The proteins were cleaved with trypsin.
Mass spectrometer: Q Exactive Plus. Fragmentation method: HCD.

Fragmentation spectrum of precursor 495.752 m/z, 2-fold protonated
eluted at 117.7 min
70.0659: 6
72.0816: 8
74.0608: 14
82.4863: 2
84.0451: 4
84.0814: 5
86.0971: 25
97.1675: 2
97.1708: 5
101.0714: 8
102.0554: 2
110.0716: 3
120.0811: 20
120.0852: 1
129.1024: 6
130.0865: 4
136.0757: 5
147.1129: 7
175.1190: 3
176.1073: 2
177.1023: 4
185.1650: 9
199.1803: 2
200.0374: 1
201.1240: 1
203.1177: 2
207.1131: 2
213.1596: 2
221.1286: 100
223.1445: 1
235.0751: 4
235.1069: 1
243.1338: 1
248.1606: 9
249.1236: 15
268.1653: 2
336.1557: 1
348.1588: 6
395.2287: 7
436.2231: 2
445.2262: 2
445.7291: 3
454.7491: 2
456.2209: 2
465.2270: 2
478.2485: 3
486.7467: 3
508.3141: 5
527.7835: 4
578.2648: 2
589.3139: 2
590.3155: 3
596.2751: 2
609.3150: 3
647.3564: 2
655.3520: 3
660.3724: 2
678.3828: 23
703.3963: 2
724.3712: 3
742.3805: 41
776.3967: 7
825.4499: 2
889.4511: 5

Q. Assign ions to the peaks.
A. 74.0608 -> a1, 84.0814 -> immonium K-NH3, 86.0971 -> immonium L/I, 120.0811 -> immonium F, 129.1024 -> y1-H2O, 130.0865 -> y1-NH3, 147.1129 -> y1, 207.1131 -> internal FS-CO, 221.1286 -> a2, 235.0751 -> internal SM(ox), 235.1069 -> internal FS, 248.1606 -> y2, 249.1236 -> b2, 336.1557 -> b3, 348.1588 -> internal SM(ox)L, 395.2287 -> y3, 436.2231 -> y7-H2O 2+, 445.2262 -> y7 2+, 486.7467 -> parent-H2O 2+, 508.3141 -> y4, 578.2648 -> b5-H2O, 596.2751 -> b5, 655.3520 -> y5, 678.3828 -> y6-CH4SO, 724.3712 -> y6-H2O, 742.3805 -> y6, 825.4499 -> y7-CH4SO, 889.4511 -> y7

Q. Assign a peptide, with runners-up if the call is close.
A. TFSM(ox)LFTK
ID confidence: 99%

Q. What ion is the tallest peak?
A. The ion at m/z 221.1286 is a2, corresponding to the first 2 residues (TF), charge 1+, minus CO.

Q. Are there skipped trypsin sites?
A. Missed cleavages: none.

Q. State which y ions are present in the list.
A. y1, y2, y3, y4, y5, y6 and y7.

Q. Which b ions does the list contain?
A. b2, b3 and b5.